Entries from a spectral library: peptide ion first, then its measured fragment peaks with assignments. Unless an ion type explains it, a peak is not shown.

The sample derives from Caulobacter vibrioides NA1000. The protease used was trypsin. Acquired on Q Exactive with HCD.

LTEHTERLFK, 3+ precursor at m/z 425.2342
102.055 = 0.153 <immonium E>
110.071 = 0.853 <immonium H>
112.087 = 0.143 <immonium R-NH3>
120.081 = 1.000 <immonium F>
129.102 = 0.869 <y1-H2O>
130.086 = 0.419 <y1-NH3>
147.113 = 0.517 <y1>
187.144 = 0.298 <a2>
215.139 = 0.104 <b2>
239.113 = 0.097 <internal HT>
249.098 = 0.113 <internal EH-H2O>
267.109 = 0.154 <internal EH>
270.193 = 0.130 <internal RL>
368.157 = 0.117 <internal TEH>
434.221 = 0.119 <b7(2+)>
456.755 = 0.267 <y7-H2O(2+)>
465.760 = 0.568 <y7(2+)>
521.275 = 0.213 <y8-H2O(2+)>
530.283 = 0.233 <y8(2+)>
571.797 = 0.102 <y9-H2O(2+)>
572.299 = 0.135 <y9-NH3(2+)>
580.806 = 0.666 <y9(2+)>
793.454 = 0.276 <y6>
How sure: almost certain, 99%

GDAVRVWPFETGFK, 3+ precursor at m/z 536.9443
120.081 = 1.000 <immonium F>
129.102 = 0.106 <y1-H2O>
147.112 = 0.260 <y1>
159.092 = 0.556 <immonium W>
173.055 = 0.208 <b2>
294.181 = 0.185 <y2>
413.210 = 0.343 <y7(2+)>
442.256 = 0.173 <internal RVW>
452.250 = 0.382 <y4>
499.262 = 0.244 <b5>
581.293 = 0.347 <y5>
598.330 = 0.262 <b6>
683.368 = 0.165 <y11(2+)>
718.888 = 0.290 <y12(2+)>
728.363 = 0.451 <y6>
756.414 = 0.178 <a7>
784.411 = 0.314 <b7>
825.414 = 0.744 <y7>
How sure: almost certain, 99%